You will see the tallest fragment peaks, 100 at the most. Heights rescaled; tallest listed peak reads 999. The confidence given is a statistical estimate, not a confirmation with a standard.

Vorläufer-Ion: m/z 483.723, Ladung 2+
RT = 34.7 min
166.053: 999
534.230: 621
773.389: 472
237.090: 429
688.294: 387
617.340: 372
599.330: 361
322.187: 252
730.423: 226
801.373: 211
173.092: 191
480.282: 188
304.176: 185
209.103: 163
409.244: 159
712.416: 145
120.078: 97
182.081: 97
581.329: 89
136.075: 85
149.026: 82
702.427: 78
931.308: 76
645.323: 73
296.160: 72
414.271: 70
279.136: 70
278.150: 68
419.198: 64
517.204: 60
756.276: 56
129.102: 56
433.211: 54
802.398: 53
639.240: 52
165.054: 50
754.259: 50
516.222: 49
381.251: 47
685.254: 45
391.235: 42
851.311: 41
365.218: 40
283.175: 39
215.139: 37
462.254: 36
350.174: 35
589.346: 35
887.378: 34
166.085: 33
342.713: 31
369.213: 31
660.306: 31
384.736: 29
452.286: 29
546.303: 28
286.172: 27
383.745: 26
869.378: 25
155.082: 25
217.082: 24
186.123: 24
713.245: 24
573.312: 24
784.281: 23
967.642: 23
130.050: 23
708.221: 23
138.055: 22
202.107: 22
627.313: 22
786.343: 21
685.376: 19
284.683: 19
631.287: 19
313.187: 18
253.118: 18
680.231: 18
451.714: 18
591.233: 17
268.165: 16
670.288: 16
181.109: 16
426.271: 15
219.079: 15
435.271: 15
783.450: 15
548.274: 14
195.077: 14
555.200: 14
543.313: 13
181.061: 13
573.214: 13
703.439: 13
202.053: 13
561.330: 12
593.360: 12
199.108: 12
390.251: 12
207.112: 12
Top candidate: RFDDPGLM(+15.99)
Estimated confidence: 0.99
Modified residues: oxidation on M8; Monoisotopic mass: 965.4277 Da; Cleavages seen: 5 of 7; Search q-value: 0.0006; Protein match: X-ray repair cross-complementing protein 6 (XRCC6, P12956); Protein positions: 339-346; Protein's organism: Homo sapiens
Fragment matches: imm(F) 120.08 | y1 166.05 | y2-CH4SO 215.14 | int(PGL) 268.17 | y2 279.14 | b2 304.18 | y4-CH4SO 369.21 | y4 433.21 | b4-H2O 516.22 | b4-NH3 517.20 | b4 534.23 | b5 631.29 | b6-H2O 670.29
Likely interfering peptide: HAIPPTLAM(+15.99), 2+, precursor 483.76. Ions: b2 209.10 | y2 237.09 | b3 322.19 | y3 350.17 | y5 548.27 | b6 617.34 | y6 645.32 | b7 730.42

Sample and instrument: Species: Homo sapiens. Recorded for this sample: strain: C1R.B*35:01; material: B-lymphoblastoid cells; genotype: transfected with HLA-B*35:01; treatment: uninfected; extract: HLA class I peptides immunopurified with W6/32 antibody; fraction: pool 8. No protease digestion was performed before the peptides were measured. Acquisition was done on Q Exactive.